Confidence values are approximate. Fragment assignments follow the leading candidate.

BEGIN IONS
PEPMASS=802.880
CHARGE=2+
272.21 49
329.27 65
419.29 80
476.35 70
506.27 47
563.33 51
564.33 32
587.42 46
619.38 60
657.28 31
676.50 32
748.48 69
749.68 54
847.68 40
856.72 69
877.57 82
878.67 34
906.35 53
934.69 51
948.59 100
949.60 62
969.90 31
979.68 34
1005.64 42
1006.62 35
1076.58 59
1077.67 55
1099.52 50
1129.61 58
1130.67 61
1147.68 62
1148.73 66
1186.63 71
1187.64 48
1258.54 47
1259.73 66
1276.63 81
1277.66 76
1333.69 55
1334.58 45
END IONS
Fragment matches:
  272.21 y2 +PR
  419.29 y3 +F
  506.27 y4 +S
  619.38 y5 +L
  748.48 y6 +E
  877.57 y7 +E
  948.59 y8 +A
  1076.58 y9 +Q
  1147.68 y10 +A
  1276.63 y11 +E
  329.27 b3 +[Carbamidomethyl]-AEA
  657.28 b6 +EAQ
  1099.52 b10
  1186.63 b11 +S
  1333.69 b12 +F
  878.67 y7 isotope
  949.60 y8 isotope
  1187.64 b11 isotope
  1277.66 y11 isotope
  1334.58 b12 isotope
Call: [Carbamidomethyl]-AEAEAQAEELSFPR
ID confidence: 65%
Alternative assignments: AE[Carbamidomethyl]AEAQAEELSFPR, 10%; something else, 25%
Too few site-determining ions to place the modification firmly.

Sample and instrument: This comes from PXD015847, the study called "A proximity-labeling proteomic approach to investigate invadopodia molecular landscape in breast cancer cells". The sample originates from Homo sapiens. BioID proximity biotinylation was used to map the in-cell neighbours of the invadopodia protein Tks5 in MDA-MB-231 breast cancer cells seeded on gelatin. Biotinylated proteins captured from cells expressing full-length Tks5-BirA*, PX-domain-deleted Tks5-BirA* (short form, not localized to invadopodia) or BirA* alone were compared by label-free quantification, with biological duplicates each injected three times. Experimental condition: strain: MDA-MB-231; material: cells; extract: avidin pulldown of biotinylated proteins. Protease: trypsin. Spectra from LTQ Orbitrap Velos. Fragment tolerance: 0.5 m/z.